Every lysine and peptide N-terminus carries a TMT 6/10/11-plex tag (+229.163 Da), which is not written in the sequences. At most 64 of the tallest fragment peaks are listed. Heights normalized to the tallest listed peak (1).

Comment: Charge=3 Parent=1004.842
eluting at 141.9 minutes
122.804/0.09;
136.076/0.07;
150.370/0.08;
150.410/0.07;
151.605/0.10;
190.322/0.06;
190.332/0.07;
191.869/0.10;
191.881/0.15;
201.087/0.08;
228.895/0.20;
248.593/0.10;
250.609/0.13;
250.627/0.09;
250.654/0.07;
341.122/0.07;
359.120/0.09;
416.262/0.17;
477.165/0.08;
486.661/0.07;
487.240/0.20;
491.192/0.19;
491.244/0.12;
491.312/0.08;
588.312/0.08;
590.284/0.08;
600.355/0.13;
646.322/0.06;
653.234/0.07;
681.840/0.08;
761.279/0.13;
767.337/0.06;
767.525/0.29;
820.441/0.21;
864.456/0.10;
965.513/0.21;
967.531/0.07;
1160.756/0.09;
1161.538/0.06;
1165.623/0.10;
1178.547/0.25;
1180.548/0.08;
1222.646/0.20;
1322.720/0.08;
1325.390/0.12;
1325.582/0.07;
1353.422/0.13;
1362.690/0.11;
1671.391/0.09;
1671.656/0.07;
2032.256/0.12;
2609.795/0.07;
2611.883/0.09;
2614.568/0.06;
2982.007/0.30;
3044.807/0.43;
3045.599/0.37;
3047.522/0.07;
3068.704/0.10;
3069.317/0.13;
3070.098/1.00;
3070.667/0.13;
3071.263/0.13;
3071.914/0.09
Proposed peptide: QLEGYQDDLAAEEVGTVTYIGDGIAR, probability 90%
Modified residues: only the fixed ones
Formula: C128[13C]4H207N32[15N]O47
Monoisotopic mass: 3011.4927 Da
Backbone bonds with an ion: 10 of 25
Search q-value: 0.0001
Source protein: ATP synthase subunit alpha (atpA, A0AAP8J1P8)
Location: 15-40
Fragment assignments: 136.076 imm. Y | 416.262 y4 | 588.312 y6 | 600.355 b3 | 820.441 b5 | 864.456 y8 | 965.513 y9 | 1161.538 b8-NH3 | 1165.623 y11 | 1178.547 b8 | 1222.646 y12 | 1362.690 b10

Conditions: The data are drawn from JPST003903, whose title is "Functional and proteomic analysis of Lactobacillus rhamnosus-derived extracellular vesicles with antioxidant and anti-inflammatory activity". Taxonomy: Lacticaseibacillus rhamnosus. Protease for the digest: trypsin. Which fragmentation method? HCD.